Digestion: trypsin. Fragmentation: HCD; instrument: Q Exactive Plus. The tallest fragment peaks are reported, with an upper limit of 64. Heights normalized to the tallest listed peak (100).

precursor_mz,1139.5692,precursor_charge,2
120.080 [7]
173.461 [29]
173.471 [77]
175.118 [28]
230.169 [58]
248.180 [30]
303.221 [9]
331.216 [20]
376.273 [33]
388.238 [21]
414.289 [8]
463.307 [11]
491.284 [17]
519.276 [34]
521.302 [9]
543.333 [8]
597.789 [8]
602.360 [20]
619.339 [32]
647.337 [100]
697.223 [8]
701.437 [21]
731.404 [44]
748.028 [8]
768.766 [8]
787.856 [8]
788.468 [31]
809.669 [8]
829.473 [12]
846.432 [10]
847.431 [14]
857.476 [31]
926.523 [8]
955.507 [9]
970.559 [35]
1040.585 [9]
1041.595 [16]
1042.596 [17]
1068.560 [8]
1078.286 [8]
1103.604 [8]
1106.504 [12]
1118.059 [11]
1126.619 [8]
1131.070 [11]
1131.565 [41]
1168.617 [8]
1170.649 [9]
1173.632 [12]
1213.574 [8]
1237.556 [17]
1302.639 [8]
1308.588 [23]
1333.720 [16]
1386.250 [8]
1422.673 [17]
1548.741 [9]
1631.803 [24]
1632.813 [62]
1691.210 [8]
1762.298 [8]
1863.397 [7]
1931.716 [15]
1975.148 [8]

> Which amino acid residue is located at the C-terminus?
Arginine, symbol R.

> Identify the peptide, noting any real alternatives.
  [TMT6plex]-TGMQPLIAMMEDESIQVR: near certain

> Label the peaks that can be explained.
y1 175.118, tag ion 230.169, a1 303.221, b1 331.216, b2 388.238, a3 491.284, b3 519.276, y5 602.360, a4 619.339, b4 647.337, y6 731.404, a6 829.473, y7 846.432, b6 857.476, b7 970.559, b8 1041.595, b8 isotope 1042.596, y9 1106.504, parent-NH3++ 1131.070, y10 1237.556, y11 1308.588, y14 1631.803

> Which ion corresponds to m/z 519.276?
The annotation at m/z 519.276 is b3, which stands for the first 3 residues (TGM), charge 1+.